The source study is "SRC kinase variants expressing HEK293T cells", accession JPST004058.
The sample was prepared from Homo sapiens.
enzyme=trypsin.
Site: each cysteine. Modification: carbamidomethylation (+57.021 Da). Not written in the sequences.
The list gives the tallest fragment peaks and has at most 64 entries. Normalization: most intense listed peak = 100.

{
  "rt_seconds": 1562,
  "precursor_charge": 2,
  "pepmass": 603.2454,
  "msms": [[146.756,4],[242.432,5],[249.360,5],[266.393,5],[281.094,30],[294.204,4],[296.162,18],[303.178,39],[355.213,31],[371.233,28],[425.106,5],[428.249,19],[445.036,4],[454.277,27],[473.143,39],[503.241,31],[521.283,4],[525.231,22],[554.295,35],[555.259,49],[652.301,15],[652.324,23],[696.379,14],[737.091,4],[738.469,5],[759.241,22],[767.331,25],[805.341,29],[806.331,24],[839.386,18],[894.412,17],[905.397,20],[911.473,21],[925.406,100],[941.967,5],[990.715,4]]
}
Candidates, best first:
  S[+79.9663]ISADSFDQR (probable, 90%)
Monoisotopic mass: 1204.4761 Da; Precursor mass error: +0.1 ppm; Intensity explained: 32%; Cleavages seen: 4 of 9; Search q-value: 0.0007; Neutral mass: 1204.476 Da; Order not shown by the fragments: S1-I2, S3-A4, S6-D8, Q9-R10
Annotation:
281.094 → b2+
303.178 → y2+
652.301 → y5+
767.331 → y6+
805.341 → b8-H3PO4+
925.406 → y8+